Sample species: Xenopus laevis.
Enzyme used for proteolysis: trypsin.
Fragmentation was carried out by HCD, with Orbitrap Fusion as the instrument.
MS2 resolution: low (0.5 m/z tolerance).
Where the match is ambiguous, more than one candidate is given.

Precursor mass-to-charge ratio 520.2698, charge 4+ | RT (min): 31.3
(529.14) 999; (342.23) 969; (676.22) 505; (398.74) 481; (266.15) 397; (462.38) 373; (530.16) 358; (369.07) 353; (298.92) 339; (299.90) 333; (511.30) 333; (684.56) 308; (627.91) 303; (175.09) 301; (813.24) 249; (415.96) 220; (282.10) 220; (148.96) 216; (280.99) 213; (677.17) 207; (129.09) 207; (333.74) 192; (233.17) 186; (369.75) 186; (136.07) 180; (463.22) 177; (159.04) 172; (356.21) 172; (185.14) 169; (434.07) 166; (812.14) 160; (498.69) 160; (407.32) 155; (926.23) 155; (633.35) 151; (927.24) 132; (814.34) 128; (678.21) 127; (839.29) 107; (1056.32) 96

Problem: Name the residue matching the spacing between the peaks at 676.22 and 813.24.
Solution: The spacing comes out at 137.02. That corresponds to histidine (H), residue mass 137.06.

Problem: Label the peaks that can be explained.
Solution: y1 at 175.09 | y4 at 529.14 | y5 at 676.22 | y6 at 813.24 | y6²⁺ at 407.32 | y8 at 1056.32 | y10²⁺ at 627.91 | y11²⁺ at 684.56 | b6²⁺ at 356.21 | b8²⁺ at 462.38 | b11²⁺ at 633.35 | b4-NH3 at 434.07 | imm Y at 136.07 | y4 13C at 530.16 | y5 13C at 677.17

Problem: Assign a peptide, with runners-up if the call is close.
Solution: HAKNPYLVVDQHFPQER
Match probability: 0.99

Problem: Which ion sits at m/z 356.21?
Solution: The annotation at m/z 356.21 is b6²⁺, which stands for the first 6 residues (HAKNPY), charge 2+.

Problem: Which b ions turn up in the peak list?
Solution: b6, b8 and b11.

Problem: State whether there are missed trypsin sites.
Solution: n = 1; after K3.

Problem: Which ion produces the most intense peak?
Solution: m/z: 529.14 | Ion: y4 | Description: the last 4 residues (PQER), charge 1+